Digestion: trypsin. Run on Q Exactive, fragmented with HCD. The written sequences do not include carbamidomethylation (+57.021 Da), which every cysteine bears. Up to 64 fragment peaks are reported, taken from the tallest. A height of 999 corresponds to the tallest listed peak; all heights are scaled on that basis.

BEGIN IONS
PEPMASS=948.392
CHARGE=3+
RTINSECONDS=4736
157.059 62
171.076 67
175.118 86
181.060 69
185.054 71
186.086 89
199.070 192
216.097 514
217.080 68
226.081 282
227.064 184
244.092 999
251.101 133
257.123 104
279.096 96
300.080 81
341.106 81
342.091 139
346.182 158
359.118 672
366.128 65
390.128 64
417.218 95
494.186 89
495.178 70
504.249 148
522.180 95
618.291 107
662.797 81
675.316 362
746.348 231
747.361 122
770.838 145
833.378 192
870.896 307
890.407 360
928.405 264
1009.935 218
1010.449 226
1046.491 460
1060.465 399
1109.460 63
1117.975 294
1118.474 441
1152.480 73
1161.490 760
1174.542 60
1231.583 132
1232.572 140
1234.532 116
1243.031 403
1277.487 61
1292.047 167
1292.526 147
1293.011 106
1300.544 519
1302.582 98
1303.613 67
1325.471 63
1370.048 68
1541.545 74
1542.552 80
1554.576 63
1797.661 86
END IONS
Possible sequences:
1) NEDYSDTYDSLSEAGQVGGSAGNSAGGGR + a sodium ion in place of a proton (+21.982 Da) (site open) (0.90)
Measured neutral mass: 2842.154 Da
Fragment assignments: {"y1": 175.118, "internal GQ": 186.086, "internal DT-H2O": 199.070, "a2": 216.097, "internal DT": 217.080, "b2-H2O": 226.081, "b2-NH3": 227.064, "b2": 244.092, "internal YS": 251.101, "internal AGQ": 257.123, "internal DY": 279.096, "b3-H2O": 341.106, "b3-NH3": 342.091, "y4": 346.182, "b3": 359.118, "internal DYS": 366.128, "y5": 417.218, "a4": 494.186, "y6": 504.249, "b4": 522.180, "y7": 618.291, "y8": 675.316, "y9": 746.348, "y18^2+": 770.838, "y10": 833.378, "y20^2+": 870.896, "y11": 890.407, "y21^2+": 928.405, "y22^2+": 1009.935, "y13": 1046.491, "y23^2+": 1060.465, "y24-NH3^2+": 1109.460, "y24^2+": 1117.975, "y24^2+ 13C": 1118.474, "y25-H2O^2+": 1152.480, "y25^2+": 1161.490, "y14": 1174.542, "y15": 1231.583, "y26^2+": 1243.031, "y27^2+": 1300.544, "b13": 1541.545, "b13 13C": 1542.552, "b16": 1797.661}